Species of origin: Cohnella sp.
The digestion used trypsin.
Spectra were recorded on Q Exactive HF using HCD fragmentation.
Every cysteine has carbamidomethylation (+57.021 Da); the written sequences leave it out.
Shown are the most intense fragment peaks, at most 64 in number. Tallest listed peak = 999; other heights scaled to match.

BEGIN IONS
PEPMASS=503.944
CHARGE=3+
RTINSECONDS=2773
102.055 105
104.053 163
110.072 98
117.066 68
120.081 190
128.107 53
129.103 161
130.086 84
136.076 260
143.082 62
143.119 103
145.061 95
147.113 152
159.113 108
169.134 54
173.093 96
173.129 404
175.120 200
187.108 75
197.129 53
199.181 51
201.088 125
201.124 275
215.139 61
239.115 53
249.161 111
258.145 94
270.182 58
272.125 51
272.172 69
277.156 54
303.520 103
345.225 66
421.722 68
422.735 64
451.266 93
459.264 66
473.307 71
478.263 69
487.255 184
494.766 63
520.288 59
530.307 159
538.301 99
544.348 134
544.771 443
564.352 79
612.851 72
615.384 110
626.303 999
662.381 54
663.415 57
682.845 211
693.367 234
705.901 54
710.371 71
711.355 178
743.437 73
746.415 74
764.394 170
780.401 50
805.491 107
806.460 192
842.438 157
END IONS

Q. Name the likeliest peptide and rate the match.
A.
#1 THLVSPEMAAAAAIK [0.99]

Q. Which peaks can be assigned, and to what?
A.
764.394	b7
104.053	immonium M
129.103	y1-H2O
147.113	y1
544.348	y6
615.384	y7
102.055	immonium E
538.301	b5
110.072	immonium H
451.266	b4
130.086	y1-NH3
746.415	y8
473.307	y5
520.288	b5-H2O
239.115	b2

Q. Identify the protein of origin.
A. 3-isopropylmalate dehydratase large subunit (leuC, A0ABT6TGW5, Cohnella hashimotonis), residues 442 to 456.

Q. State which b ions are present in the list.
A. b2, b4, b5 and b7.

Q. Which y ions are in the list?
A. y1, y5, y6, y7 and y8.